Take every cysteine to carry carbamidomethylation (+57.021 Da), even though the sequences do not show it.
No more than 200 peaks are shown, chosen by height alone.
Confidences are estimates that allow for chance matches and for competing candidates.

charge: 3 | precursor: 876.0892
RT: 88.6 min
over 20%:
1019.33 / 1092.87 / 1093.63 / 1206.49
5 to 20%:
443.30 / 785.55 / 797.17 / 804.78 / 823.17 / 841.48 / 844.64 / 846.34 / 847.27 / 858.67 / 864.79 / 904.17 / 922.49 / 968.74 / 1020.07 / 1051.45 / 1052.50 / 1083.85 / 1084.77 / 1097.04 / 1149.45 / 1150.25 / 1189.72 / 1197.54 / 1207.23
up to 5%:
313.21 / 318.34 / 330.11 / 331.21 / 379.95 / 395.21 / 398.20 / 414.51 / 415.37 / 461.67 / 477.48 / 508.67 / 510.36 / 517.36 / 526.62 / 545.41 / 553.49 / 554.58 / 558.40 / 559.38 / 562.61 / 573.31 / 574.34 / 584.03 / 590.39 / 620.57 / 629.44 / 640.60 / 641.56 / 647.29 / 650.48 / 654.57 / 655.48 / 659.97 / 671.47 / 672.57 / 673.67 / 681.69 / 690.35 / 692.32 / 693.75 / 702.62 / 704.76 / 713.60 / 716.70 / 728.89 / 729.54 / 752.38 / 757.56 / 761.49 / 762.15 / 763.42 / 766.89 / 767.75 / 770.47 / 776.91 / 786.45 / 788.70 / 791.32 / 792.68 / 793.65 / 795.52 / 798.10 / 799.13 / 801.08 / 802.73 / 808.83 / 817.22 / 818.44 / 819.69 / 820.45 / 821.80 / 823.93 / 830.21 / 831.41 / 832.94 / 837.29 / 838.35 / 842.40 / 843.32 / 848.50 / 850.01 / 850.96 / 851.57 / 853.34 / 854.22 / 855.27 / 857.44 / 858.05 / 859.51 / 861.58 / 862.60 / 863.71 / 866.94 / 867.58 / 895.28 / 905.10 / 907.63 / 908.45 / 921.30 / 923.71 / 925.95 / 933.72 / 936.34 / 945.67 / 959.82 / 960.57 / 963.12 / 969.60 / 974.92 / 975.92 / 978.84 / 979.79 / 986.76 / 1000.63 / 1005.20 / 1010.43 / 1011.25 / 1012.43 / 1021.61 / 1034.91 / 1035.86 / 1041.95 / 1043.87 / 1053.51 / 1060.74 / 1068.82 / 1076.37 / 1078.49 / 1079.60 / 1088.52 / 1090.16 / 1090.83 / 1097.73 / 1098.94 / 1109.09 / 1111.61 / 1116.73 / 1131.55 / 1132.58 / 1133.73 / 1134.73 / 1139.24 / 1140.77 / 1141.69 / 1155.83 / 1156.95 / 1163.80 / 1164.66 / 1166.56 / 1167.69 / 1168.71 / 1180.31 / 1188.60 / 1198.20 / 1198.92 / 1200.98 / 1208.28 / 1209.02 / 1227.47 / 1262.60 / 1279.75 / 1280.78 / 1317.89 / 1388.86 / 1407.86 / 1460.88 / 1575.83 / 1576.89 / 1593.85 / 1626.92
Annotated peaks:
330.11,b3
443.30,b4
558.40,y4
559.38,y4+i
671.47,y5
761.49,y12^2
785.55,y6
786.45,y6+i
797.17,y13^2
804.78,y20^3
846.34,y14^2
904.17,y15^2
922.49,y7
968.74,y16^2
1019.33,y17^2
1034.91,b18^2
1051.45,y8
1083.85,y18-H2O^2 or y18-NH3^2
1092.87,y18^2
1149.45,y19^2 or y9-NH3
1166.56,y9
1167.69,y9+i
1198.20,b20^2
1206.49,y20^2
Peptide call: SQNIFTEDVANKLDEHNIYYGR (99%)
Mass error: -0.1 ppm | Bond coverage: 16 of 21 | Source protein: Uncharacterized protein (NWMN_1721, A0A0H3K982) | Residues: 139-160 | Organism: Staphylococcus aureus | Precursor neutral mass: 2625.246 Da

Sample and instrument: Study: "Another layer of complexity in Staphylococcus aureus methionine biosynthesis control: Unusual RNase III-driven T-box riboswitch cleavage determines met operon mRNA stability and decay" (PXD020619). The sample originates from Staphylococcus aureus subsp. aureus str. Newman. Recorded for this sample: strain: Newman; material: cells; medium: chemically defined medium without methionine; treatment: methionine addition after methionine deprivation; dose: 10 mM methionine; time: 240 min after methionine addition; method: Orbitrap Elite, label-free. The digesting enzyme was trypsin. Fragmentation used: CID. Fragment masses are of low resolution, good to about 0.5 m/z.